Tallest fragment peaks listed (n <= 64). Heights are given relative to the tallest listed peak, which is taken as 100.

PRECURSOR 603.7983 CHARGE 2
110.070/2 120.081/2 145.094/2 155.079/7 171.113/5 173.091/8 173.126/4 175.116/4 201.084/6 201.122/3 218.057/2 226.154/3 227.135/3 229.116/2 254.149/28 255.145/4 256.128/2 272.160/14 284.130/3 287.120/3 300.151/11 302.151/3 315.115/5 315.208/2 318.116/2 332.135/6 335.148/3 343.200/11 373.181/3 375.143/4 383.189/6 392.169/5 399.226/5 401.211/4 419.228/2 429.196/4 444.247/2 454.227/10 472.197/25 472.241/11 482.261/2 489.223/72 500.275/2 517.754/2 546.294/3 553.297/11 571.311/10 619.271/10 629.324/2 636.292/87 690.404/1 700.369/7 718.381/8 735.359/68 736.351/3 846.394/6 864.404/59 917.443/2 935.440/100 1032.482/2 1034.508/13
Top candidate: ATVAEVFPGC[Carbamidomethyl]R (99%)
Molecular formula: C52H83N15O16S
Calculated monoisotopic mass: 1205.5863 Da
Mass error: -3.5 ppm
Intensity explained: 88%
Bonds covered: 9 of 10
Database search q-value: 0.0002
Observed mass: 1205.582 Da
Matched peaks:
m/z 120.081: F immonium
m/z 155.079: b2-H2O
m/z 171.113: VA internal
m/z 173.091: b2
m/z 175.116: y1
m/z 201.122: TV internal
m/z 218.057: GC[Carbamidomethyl] internal
m/z 254.149: b3-H2O
m/z 272.160: b3
m/z 302.151: FPG internal
m/z 315.115: PGC[Carbamidomethyl] internal
m/z 335.148: y2
m/z 343.200: b4
m/z 375.143: y3-NH3
m/z 392.169: y3
m/z 399.226: VAEV internal
m/z 444.247: a5
m/z 454.227: b5-H2O
m/z 472.197: y4-NH3
m/z 472.241: b5
m/z 489.223: y4
m/z 517.754: y9(2+)
m/z 553.297: b6-H2O
m/z 571.311: b6
m/z 619.271: y5-NH3
m/z 636.292: y5
m/z 700.369: b7-H2O
m/z 718.381: b7
m/z 735.359: y6
m/z 846.394: y7-H2O
m/z 864.404: y7
m/z 935.440: y8
m/z 1032.482: b10
m/z 1034.508: y9

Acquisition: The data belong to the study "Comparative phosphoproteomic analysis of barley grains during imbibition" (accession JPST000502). Recorded for this sample: organism: Hordeum vulgare; strain: Golden Promise; material: embryo; extract: phosphopeptide enrichment (HAMMOC, titania). For digestion, trypsin was used. Spectra were acquired on TripleTOF 5600.